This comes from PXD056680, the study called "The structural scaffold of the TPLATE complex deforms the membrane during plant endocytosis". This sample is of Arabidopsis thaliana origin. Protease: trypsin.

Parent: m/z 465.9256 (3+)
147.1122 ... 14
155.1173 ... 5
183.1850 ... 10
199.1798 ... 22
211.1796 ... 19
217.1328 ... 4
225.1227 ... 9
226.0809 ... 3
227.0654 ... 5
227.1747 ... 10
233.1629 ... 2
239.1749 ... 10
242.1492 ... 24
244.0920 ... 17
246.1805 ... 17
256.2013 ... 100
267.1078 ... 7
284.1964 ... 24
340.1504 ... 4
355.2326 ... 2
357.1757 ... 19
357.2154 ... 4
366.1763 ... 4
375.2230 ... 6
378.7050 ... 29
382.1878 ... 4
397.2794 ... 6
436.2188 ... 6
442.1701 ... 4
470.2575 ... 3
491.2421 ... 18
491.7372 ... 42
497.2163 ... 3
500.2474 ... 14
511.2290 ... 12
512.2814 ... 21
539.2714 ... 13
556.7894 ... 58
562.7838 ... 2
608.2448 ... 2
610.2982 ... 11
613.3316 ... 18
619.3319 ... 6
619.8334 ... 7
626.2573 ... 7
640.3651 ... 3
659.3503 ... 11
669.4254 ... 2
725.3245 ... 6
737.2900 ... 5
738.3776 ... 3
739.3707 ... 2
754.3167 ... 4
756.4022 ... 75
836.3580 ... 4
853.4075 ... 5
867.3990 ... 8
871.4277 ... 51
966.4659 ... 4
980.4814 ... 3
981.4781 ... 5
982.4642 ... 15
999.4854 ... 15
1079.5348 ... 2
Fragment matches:
147.11  y1
199.18  internal LL-CO
227.17  internal LL
242.15  internal LQ
244.09  internal QD
246.18  y2
256.20  a2
267.11  internal HE
284.20  b2
355.23  internal LLQ
357.18  internal LQD
357.22  y3-H2O
366.18  internal HEV
375.22  y3
378.71  y6²⁺
382.19  internal PFH
397.28  b3
436.22  y7²⁺
470.26  internal LLQD
491.24  y8-H2O²⁺
491.74  y8-NH3²⁺
497.22  internal DPFH
500.25  y8²⁺
511.23  internal PFHE
512.28  y4
556.79  y9²⁺
610.30  internal PFHEV
613.33  y10²⁺
640.37  b5
659.35  y5
739.37  y6-NH3
756.40  y6
871.43  y7
981.48  y8-H2O
982.46  y8-NH3
999.49  y8
Candidates, best first: {"[Carbamidomethyl]-LLLQDPFHEVK": 0.85, "none of these": 0.15}
Molecular formula: C65H102N16O18
Matched intensity: 81%
Bond coverage: 10 of 10
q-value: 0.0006
Precursor neutral mass: 1394.755 Da